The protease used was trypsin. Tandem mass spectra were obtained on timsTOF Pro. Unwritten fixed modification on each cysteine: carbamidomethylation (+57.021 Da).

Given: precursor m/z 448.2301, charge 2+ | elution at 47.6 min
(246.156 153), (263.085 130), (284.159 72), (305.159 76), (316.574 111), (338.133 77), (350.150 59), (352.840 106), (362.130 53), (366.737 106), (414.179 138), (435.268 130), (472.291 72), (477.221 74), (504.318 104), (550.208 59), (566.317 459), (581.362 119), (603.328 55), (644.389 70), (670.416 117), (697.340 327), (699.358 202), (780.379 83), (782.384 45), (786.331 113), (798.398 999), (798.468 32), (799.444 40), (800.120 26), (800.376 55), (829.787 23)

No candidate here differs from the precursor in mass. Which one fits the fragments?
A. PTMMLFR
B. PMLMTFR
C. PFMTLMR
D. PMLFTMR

PTMMLFR, labeled A. Matched b and y ions per candidate: 4 for A, 1 for B, 2 for C and 1 for D.

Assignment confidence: high, 98%
Fragment ions: {"y3": 435.268, "y4": 566.317, "y5": 697.340, "y6": 798.398, "y2-NH3": 305.159, "y6-H2O": 780.379, "internal-TMML": 477.221}